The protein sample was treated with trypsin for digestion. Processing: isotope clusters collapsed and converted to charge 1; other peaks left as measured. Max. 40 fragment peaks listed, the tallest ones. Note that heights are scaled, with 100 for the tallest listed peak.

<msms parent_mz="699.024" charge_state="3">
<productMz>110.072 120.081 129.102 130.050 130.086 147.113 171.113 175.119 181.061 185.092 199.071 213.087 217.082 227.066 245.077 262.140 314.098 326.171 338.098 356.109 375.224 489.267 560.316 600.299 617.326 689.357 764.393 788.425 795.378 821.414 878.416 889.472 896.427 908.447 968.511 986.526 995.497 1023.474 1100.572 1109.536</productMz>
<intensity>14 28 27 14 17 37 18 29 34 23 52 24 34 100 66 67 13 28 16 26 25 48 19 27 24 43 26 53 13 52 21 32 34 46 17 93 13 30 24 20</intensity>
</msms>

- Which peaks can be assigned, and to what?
  175.119: y1, 560.316: y4, 689.357: y5, 788.425: y6, 889.472: y7, 986.526: y8, 1100.572: y9, 213.087: b2, 326.171: b3, 795.378: b7, 896.427: b8, 995.497: b9, 1109.536: b10, 968.511: y8-H2O, 878.416: b8-H2O, 185.092: a2, 110.072: imm(H), 120.081: imm(F)

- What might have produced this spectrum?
  DPLFAHNTVNPTVEEQKR (confidence 0.99)